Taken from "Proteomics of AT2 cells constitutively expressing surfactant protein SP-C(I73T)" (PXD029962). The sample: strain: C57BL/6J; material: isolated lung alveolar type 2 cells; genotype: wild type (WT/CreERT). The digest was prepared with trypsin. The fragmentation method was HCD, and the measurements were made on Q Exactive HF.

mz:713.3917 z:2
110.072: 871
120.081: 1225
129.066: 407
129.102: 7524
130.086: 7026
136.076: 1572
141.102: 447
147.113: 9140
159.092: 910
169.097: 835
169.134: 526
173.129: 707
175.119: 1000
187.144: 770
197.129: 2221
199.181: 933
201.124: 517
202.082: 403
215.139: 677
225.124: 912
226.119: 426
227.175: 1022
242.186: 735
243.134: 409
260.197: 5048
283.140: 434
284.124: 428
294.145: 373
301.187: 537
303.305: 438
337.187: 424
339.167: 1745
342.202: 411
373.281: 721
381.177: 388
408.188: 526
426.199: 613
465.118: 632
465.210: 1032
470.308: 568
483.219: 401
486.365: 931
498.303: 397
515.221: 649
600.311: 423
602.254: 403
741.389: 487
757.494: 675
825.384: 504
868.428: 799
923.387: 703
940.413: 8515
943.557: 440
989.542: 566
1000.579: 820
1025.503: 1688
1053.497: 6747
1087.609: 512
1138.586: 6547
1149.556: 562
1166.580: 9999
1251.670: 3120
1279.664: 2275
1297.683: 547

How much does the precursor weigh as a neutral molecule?
1424.769 Da [(m/z − 1.00728) × 2].

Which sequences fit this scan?
[Gln->pyro-Glu]-QLNSGADRDLLIK, 99%

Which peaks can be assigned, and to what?
y1 +K (147.113), y2 +I (260.197), y3 +L (373.281), y4 +L (486.365), y6 +RD (757.494), y8 +AD (943.557), y9 +G (1000.579), y10 +S (1087.609), b2 +[Gln->pyro-Glu]-QL (225.124), b3 +N (339.167), b4 +S (426.199), b5 +G (483.219), b8 +ADR (825.384), b9 +D (940.413), b10 +L (1053.497), b11 +L (1166.580), b12 +I (1279.664), y1-H2O (129.102), y1-NH3 (130.086), y2-H2O (242.186), b4-H2O (408.188), b5-H2O (465.210), b9-NH3 (923.387), b11-NH3 (1149.556), a2 (197.129), a10 (1025.503), a11 (1138.586), a12 (1251.670), int. GA (129.066), int. LL-CO (199.181), int. NS (202.082), int. LL (227.175), int. DLL (342.202), int. RDLL (498.303)